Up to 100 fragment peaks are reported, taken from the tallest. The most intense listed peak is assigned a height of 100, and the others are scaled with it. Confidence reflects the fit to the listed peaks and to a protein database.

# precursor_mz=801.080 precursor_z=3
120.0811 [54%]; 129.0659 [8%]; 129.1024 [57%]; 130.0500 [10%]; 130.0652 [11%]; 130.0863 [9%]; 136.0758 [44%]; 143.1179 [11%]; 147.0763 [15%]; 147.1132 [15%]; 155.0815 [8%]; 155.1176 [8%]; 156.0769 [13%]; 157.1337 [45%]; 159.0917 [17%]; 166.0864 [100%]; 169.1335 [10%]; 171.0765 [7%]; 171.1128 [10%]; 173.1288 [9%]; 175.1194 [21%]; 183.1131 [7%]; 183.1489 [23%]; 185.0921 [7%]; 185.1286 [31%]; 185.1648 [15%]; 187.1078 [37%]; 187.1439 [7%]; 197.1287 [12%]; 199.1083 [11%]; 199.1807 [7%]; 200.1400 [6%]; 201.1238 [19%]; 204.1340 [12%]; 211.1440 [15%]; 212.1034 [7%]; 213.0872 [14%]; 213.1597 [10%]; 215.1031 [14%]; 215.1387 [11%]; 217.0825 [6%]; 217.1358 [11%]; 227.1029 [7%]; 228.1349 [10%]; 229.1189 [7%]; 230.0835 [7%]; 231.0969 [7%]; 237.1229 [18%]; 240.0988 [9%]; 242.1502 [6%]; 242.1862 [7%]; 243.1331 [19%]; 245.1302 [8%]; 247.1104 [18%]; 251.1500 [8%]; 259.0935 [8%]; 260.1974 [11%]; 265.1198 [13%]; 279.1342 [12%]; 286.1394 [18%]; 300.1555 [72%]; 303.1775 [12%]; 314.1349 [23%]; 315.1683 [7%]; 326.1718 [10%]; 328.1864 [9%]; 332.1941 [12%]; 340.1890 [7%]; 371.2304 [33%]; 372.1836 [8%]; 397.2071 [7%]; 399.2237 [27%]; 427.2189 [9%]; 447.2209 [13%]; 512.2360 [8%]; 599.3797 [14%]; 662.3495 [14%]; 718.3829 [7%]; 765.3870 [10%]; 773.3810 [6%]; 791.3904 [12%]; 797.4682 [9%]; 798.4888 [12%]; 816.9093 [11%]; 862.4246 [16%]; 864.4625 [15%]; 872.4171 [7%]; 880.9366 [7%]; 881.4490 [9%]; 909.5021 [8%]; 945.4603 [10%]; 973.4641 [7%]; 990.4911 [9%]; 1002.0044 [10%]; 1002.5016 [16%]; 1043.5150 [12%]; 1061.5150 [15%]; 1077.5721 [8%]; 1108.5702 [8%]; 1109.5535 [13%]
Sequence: LADVLEQSLEELAQAESKDQGK - 0.90
Mods: none | Elemental formula: C101H169N27O40 | Share of listed intensity explained: 37% | Bonds covered: 15 of 21 | Source protein: 2-aminomuconic semialdehyde dehydrogenase (Aldh8a1, Q8BH00) | Protein positions: 76-97 | Observed mass: 2400.218 Da | Residues whose order the peaks leave open: L1-A2, S8-L12, S17-K18
What each peak is:
y(1)+	147.1132
y(2)+	204.1340
y(3)+	332.1941
y(4)+	447.2209
y(6)+	662.3495
y(7)+	791.3904
y(8)+	862.4246
y(9)+	990.4911
y(10)+	1061.5150
y(15)++	816.9093
y(16)++	880.9366
y(17)++	945.4603
y(18)++	1002.0044
b(2)+	185.1286
b(3)+	300.1555
b(4)+	399.2237
y(1)-H2O+	129.1024
y(1)-NH3+	130.0863
y(2)-NH3+	187.1078
y(3)-NH3+	315.1683
y(9)-NH3+	973.4641
y(10)-H2O+	1043.5150
y(16)-NH3++	872.4171
a(2)+	157.1337
a(4)+	371.2304
internal ADV	286.1394
internal DVL	328.1864
y(18)++ isotope	1002.5016

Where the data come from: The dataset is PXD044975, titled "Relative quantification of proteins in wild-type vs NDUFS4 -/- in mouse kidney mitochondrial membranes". Source organism: Mus musculus. Conditions of this sample: material: kidney mitochondrial membranes; genotype: wild type; health: healthy; time: age 4-5 weeks. The enzyme used for digestion was trypsin. The instrument was Q Exactive HF, and the fragmentation method was HCD.